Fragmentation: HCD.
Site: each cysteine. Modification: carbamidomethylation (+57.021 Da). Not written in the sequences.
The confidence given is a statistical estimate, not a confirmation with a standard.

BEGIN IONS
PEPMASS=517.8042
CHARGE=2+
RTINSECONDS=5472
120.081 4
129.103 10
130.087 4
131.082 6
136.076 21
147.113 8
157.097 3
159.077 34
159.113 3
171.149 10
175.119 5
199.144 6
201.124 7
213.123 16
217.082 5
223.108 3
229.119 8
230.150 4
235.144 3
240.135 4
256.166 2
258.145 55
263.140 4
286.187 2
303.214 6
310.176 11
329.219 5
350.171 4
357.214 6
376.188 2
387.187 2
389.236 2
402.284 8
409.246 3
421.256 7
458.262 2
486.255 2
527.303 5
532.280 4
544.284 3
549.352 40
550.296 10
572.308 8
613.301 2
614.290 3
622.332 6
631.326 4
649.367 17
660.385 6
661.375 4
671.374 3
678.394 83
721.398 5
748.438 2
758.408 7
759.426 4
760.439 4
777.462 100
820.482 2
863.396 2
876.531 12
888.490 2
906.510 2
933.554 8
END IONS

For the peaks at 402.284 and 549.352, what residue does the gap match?
Gap: 147.068 | Match: phenylalanine (F) | Residue mass: 147.068

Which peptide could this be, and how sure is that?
{"TGVVEFVRK": 0.99}

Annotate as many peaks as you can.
[(147.113, "y1"), (303.214, "y2"), (402.284, "y3"), (549.352, "y4"), (678.394, "y5"), (777.462, "y6"), (389.236, "y6++"), (876.531, "y7"), (933.554, "y8"), (159.077, "b2"), (258.145, "b3"), (357.214, "b4"), (486.255, "b5"), (888.490, "b8"), (129.103, "y1-H2O"), (130.087, "y1-NH3"), (286.187, "y2-NH3"), (660.385, "y5-H2O"), (760.439, "y6-NH3"), (240.135, "b3-H2O"), (131.082, "a2"), (230.150, "a3"), (329.219, "a4"), (458.262, "a5"), (157.097, "internal GV"), (171.149, "internal VV-CO"), (199.144, "internal VV"), (201.124, "internal VE-CO"), (229.119, "internal VE"), (256.166, "internal GVV"), (376.188, "internal VEF"), (120.081, "imm F")]

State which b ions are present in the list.
b2, b3, b4, b5 and b8.

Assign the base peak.
m/z: 777.462 | Ion: y6 | Description: the last 6 residues (VEFVRK), charge 1+

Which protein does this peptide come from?
Serine/arginine-rich splicing factor 1 (SRSF1, Q07955), residues 157 to 165.